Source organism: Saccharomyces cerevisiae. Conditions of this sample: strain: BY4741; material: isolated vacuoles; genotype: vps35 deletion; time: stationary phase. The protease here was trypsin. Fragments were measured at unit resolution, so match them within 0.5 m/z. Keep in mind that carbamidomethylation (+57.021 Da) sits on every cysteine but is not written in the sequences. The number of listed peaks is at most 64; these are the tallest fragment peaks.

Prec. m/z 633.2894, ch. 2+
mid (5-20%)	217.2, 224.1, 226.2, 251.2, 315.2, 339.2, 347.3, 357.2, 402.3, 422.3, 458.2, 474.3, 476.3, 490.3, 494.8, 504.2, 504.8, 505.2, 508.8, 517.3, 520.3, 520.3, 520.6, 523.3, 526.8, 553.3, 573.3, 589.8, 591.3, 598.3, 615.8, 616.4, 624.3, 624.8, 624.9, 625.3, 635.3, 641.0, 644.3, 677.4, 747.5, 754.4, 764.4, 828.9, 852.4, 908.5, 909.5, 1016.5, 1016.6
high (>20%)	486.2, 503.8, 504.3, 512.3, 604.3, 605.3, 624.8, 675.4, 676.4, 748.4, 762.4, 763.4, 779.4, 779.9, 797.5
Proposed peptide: SN[+0.9840]GPFSASDLNR (0.98)
Modified residues: deamidation on N2
Theoretical neutral mass: 1264.5684 Da
Error: -3.3 ppm
Explained intensity: 52%
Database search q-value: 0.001
Protein: SAGA complex/transcription factor TFIID complex subunit TAF5 (TAF5, P38129)
Residues: 51-62
Order not shown by the fragments: N2-G3, L10-R12
Fragment ions: 675.4 y6; 503.8 y9++; 762.4 y7; 604.3 y5; 504.3 b5; 676.4 y6 13C; 763.4 y7 13C; 486.2 b5-H2O; 591.3 b6; 624.3 p-H2O++; 476.3 a5; 517.3 y4; 402.3 y3; 589.8 y11++; 644.3 b7-H2O; 357.2 b4; 909.5 y8; 339.2 b4-H2O; 573.3 b6-H2O; 523.3 y10-H2O++